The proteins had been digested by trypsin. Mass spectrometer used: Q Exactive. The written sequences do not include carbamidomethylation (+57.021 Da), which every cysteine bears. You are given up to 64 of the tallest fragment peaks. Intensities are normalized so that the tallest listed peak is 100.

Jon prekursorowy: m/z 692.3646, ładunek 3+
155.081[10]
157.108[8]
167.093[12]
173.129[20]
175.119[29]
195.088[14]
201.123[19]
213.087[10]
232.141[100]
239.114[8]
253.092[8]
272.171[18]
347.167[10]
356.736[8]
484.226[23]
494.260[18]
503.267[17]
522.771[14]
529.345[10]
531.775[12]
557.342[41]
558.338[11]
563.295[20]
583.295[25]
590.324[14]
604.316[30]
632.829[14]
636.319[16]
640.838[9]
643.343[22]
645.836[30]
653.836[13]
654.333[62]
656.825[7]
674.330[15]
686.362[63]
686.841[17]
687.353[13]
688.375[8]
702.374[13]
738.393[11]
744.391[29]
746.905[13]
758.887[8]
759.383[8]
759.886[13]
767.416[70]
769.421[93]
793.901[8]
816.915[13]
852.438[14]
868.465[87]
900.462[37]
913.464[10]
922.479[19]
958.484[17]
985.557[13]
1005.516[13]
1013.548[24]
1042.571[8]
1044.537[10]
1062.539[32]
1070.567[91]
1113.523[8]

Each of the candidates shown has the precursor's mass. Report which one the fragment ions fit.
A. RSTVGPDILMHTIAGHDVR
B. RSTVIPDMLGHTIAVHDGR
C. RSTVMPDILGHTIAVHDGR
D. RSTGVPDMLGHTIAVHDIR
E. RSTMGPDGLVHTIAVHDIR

Select B (RSTVIPDMLGHTIAVHDGR).

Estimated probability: 99%
Fragment annotation:
157.108,y1-18
167.093,internal-GH-28
173.129,internal-TV-28
175.119,y1
195.088,internal-GH
201.123,internal-TV
213.087,internal-PD
232.141,y2
239.114,internal-HT
253.092,internal-HD
347.167,y3
484.226,y4
494.260,y9-18^2
503.267,y9^2
522.771,y10-18^2
529.345,a5
531.775,y10^2
557.342,b5
583.295,y5
604.316,b11^2
636.319,y6-18
645.836,b12-18^2
653.836,y12^2
654.333,y6
686.362,precursor-18^3
702.374,b13-18^2
738.393,b14-17^2
746.905,b14^2
759.886,y14^2
767.416,y7
769.421,b7
868.465,y8
900.462,b8
922.479,b17^2
985.557,a9
1005.516,y9
1013.548,b9
1042.571,a10
1044.537,y10-18
1062.539,y10
1070.567,b10